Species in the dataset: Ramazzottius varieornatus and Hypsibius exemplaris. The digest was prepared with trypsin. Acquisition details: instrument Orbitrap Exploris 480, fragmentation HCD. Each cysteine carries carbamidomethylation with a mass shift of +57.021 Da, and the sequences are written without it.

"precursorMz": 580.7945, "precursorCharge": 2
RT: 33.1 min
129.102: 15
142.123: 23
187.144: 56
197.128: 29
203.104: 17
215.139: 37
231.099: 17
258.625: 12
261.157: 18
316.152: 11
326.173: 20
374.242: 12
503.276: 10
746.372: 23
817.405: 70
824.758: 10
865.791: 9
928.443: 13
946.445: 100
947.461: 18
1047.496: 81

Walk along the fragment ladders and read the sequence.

The uncharged mass of the precursor at m/z 580.7945 (2+) is 1159.574 Da.

y ions, from the C-terminus, starting at water plus a proton (19.018):
y2 261.157: +242.139 = possibly E + L/I, or K + N
y3 374.242: +113.085 = L/I
y4 503.276: +129.034 = E
y6 746.372: +243.096 = possibly D + Q, or E + N, or G + W
y7 817.405: +71.033 = A
y8 946.445: +129.040 = E
y9 1047.496: +101.051 = T
Between the last y ion and the whole peptide (MH+): 113.09 = L/I

Result: LTEA<gap 243.096>EL<gap 242.139>, incomplete where a mass is shown. L = Leu or Ile.

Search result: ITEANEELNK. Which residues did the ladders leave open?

Gap 243.096 -> NE (243.086)
Gap 242.139 -> NK (242.138)
The peptide's calculated mass is 1159.572 Da.

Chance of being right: 0.99
Assigned peaks:
946.445 → y8
1047.496 → y9
817.405 → y7
187.144 → a2
215.139 → b2
197.128 → b2-18
746.372 → y6
326.173 → b3-18
261.157 → y2
203.104 → int. TE-28
231.099 → int. TE
129.102 → y1-18
928.443 → y8-18
374.242 → y3
503.276 → y4